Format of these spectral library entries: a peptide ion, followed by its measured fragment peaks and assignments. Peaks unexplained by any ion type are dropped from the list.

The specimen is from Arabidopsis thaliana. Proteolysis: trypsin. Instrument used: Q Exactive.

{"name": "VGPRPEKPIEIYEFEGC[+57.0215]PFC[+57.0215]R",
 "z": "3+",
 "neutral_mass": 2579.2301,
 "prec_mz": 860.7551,
 "msms": [[487.795,9,"b_9++"],[543.306,5,"b_10-H2O++"],[552.312,21,"b_10++"],[562.251,8,"y_4-NH3"],[579.273,23,"y_4"],[608.864,19,"b_11++"],[636.352,14,"b_6"],[690.391,11,"b_12++"],[754.910,19,"b_13++"],[764.445,35,"b_7"],[796.326,62,"y_6"],[828.437,8,"b_14++"],[925.369,46,"y_7"],[946.586,8,"a_9"],[974.581,9,"b_9"],[1072.438,94,"y_8"],[1103.625,25,"b_10"],[1188.715,6,"a_11"],[1201.482,100,"y_9"],[1216.713,11,"b_11"],[1379.771,7,"b_12"],[1477.631,46,"y_11"],[1508.808,9,"b_13"],[1606.670,42,"y_12"]]}
Match confidence: 99%